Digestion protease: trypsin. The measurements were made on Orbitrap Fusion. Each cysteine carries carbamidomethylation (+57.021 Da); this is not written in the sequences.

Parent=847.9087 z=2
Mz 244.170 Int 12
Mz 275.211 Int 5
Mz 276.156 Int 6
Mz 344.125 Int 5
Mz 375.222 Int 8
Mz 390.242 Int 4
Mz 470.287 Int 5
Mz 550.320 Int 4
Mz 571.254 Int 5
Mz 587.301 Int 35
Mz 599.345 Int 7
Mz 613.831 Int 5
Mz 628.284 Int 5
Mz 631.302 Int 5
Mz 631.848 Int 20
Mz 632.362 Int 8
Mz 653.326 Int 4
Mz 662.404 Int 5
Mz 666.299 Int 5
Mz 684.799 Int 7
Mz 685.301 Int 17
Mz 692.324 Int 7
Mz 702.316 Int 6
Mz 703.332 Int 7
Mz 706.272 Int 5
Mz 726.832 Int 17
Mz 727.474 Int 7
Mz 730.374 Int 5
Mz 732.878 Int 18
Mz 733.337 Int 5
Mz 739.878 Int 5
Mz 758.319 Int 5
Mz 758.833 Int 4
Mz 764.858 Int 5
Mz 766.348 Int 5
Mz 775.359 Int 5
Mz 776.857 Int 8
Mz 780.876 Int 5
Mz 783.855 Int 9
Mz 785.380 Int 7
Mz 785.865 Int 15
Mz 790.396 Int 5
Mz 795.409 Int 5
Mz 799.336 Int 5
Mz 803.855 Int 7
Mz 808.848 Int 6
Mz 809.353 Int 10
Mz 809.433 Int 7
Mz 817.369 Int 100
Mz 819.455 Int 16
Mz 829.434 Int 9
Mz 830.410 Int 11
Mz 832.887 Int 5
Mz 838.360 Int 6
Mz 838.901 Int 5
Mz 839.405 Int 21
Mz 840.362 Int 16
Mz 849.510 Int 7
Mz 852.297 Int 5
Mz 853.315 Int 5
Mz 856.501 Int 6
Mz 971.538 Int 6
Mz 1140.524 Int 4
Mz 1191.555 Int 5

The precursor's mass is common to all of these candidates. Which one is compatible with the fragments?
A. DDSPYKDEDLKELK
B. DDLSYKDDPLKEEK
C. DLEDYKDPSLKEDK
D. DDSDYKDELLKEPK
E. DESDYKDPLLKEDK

D

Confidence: confident, 99%
Ion assignments: 244.170 is y2; 550.320 is y9²⁺; 631.848 is y10²⁺; 706.272 is b6-H2O; 727.474 is y6; 732.878 is y12²⁺; 766.348 is b13-NH3²⁺; 790.396 is y13²⁺; 838.901 is parent-H2O²⁺; 839.405 is parent-NH3²⁺; 856.501 is y7; 971.538 is y8